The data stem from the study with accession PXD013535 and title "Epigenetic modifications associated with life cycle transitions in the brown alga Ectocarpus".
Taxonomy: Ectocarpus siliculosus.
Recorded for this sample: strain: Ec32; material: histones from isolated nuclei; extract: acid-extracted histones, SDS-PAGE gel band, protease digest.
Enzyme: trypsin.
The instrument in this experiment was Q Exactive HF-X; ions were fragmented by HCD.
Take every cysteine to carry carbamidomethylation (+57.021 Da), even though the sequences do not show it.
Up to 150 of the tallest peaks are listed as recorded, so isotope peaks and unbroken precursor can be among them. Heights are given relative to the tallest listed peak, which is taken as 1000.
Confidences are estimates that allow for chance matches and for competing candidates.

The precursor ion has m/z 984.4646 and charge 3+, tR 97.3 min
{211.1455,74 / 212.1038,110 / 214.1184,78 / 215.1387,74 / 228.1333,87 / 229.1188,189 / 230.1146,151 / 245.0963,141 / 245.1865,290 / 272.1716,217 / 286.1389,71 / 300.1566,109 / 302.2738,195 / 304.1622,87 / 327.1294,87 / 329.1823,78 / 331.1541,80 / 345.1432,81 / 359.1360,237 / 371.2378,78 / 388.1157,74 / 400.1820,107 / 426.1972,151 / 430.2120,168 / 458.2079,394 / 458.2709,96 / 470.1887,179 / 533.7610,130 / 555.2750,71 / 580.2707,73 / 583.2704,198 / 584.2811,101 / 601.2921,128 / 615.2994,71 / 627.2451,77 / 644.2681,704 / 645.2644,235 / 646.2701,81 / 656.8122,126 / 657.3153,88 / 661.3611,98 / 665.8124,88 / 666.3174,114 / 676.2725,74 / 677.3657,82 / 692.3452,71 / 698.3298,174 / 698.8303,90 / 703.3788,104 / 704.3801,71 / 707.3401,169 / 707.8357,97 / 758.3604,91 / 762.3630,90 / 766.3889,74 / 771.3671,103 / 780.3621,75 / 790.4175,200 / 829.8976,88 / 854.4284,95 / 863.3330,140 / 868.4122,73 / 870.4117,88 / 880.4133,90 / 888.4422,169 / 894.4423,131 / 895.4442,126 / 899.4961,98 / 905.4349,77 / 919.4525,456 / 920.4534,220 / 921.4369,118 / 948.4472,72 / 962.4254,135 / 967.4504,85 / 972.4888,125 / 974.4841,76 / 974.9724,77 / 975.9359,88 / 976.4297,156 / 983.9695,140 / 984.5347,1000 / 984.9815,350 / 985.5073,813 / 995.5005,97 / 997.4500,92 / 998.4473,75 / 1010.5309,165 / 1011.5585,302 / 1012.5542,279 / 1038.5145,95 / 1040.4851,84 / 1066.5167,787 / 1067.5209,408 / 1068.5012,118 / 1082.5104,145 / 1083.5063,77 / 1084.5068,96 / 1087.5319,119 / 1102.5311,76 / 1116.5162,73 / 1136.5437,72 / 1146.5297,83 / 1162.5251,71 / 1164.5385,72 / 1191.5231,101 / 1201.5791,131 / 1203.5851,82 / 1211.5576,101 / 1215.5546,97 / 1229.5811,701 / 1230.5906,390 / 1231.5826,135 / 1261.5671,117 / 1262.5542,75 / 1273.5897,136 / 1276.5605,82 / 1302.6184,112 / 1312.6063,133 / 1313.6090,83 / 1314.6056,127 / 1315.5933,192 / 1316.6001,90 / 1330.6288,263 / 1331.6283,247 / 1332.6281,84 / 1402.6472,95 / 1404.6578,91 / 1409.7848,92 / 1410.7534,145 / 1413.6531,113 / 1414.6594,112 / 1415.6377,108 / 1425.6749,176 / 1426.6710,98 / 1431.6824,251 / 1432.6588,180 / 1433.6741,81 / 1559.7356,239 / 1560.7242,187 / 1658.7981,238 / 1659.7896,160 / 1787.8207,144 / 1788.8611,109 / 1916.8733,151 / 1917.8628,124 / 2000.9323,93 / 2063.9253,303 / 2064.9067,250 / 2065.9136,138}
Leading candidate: YLRDIEEFYTTQVEEM[+15.9949]PM[+15.9949]NVADLI, 99%
PTMs: oxidation on M16 and oxidation on M18; Molecular formula: C130H199N29O45S2; Theoretical neutral mass: 2950.3616 Da; Mass error: +3.5 ppm; Intensity explained: 43%; Bond coverage: 13 of 23; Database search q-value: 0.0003; Protein: RNA helicase (EIF4A, D7FQL1); Observed mass: 2950.372 Da; Order not shown by the fragments: Y1-I5, P17-D22
Fragment matches: 245.19: y2; 286.14: int(VAD); 300.16: int(ADL); 329.18: int(TQV); 359.14: int(PM[+15.9949]N); 400.18: int(NVAD); 458.21: int(PM[+15.9949]NV); 533.76: b8^2+; 615.30: b9^2+; 644.27: int(PM[+15.9949]NVAD); 656.81: b10-H2O^2+; 657.32: b10-H2O^2+ 13C; 661.36: b5; 665.81: b10^2+; 666.32: b10^2+ 13C; 707.34: b11-H2O^2+; 707.84: b11-H2O^2+ 13C; 771.37: b12-H2O^2+; 780.36: b12^2+; 790.42: b6; 829.90: b13^2+; 888.44: y8; 894.44: b14^2+; 919.45: b7; 920.45: b7 13C; 1066.52: b8; 1067.52: b8 13C; 1146.53: y10-H2O; 1164.54: y10; 1201.58: a9; 1211.56: b9-H2O; 1229.58: b9; 1230.59: b9 13C; 1276.56: y11-NH3; 1312.61: b10-H2O; 1313.61: b10-H2O 13C; 1314.61: b10-H2O 13C2; 1330.63: b10; 1331.63: b10 13C; 1332.63: b10 13C2; 1413.65: b11-H2O; 1414.66: b11-H2O 13C; 1431.68: b11; 1559.74: b12; 1658.80: b13; 1659.79: b13 13C; 1787.82: b14; 1916.87: b15; 1917.86: b15 13C; 2063.93: b16